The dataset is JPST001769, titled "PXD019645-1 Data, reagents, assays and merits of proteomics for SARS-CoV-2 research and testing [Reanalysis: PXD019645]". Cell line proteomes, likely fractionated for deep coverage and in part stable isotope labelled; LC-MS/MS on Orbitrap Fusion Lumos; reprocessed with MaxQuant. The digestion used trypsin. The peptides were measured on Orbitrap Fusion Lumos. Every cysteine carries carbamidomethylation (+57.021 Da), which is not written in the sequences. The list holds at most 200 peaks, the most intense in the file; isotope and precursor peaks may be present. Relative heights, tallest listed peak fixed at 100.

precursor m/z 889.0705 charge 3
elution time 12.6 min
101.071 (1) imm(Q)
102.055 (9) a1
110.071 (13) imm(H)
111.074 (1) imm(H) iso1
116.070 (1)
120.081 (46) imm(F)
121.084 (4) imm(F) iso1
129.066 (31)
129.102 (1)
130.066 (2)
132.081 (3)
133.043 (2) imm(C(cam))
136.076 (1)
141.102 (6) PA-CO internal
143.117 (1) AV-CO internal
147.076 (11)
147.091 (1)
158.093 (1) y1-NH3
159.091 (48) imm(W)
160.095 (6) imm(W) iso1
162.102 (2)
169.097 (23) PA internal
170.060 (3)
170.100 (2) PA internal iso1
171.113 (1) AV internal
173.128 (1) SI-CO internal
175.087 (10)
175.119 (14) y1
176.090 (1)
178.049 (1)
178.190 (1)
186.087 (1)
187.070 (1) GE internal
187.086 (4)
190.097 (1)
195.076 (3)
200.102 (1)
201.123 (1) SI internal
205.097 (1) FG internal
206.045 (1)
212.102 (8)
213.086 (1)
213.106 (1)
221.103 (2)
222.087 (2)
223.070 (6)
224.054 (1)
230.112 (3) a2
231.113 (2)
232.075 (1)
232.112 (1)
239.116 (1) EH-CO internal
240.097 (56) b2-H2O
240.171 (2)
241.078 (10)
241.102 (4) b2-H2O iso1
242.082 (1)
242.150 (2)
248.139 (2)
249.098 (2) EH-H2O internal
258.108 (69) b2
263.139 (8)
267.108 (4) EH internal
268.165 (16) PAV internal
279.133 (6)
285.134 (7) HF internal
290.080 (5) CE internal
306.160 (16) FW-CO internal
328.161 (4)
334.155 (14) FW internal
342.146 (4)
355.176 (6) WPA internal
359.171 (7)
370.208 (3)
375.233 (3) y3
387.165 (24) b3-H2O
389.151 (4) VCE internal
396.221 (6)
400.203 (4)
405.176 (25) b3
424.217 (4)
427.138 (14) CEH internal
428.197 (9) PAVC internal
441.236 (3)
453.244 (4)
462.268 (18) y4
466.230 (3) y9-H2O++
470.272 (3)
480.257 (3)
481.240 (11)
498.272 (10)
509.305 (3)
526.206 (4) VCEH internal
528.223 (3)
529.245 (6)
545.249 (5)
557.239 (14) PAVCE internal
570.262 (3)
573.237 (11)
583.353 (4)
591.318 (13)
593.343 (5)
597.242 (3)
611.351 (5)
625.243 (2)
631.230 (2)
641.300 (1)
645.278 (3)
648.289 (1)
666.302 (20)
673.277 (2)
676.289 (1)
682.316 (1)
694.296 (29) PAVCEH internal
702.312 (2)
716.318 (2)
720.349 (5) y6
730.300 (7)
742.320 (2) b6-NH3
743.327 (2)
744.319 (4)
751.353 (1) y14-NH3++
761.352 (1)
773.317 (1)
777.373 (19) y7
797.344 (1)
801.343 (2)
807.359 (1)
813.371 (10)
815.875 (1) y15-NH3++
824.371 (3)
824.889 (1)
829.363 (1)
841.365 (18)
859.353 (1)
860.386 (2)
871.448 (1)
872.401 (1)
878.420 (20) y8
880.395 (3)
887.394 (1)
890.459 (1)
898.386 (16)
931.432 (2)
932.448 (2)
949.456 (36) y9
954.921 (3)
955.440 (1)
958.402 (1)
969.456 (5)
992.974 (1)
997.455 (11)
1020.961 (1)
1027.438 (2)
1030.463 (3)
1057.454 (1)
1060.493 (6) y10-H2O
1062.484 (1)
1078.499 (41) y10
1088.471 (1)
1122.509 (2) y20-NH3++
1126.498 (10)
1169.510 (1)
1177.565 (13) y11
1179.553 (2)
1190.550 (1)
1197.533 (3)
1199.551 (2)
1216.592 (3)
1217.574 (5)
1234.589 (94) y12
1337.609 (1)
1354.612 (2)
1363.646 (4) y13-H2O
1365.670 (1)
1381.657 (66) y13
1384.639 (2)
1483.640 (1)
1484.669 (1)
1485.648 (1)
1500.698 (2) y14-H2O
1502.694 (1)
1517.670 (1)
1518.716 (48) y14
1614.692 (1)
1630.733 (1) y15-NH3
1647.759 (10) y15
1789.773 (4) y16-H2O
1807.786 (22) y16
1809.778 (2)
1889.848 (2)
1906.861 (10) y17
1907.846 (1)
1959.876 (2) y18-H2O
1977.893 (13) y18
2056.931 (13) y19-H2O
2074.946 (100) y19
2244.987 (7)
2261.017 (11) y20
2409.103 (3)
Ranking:
* EQFWPAVCEHFGVEATGEESSIR: 0.99
Elemental formula: C117H169N31O39S | Precursor error: -0.7 ppm | Matched intensity: 70% | Cleavages seen: 19 of 22 | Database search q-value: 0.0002 | Neutral mass: 2664.190 Da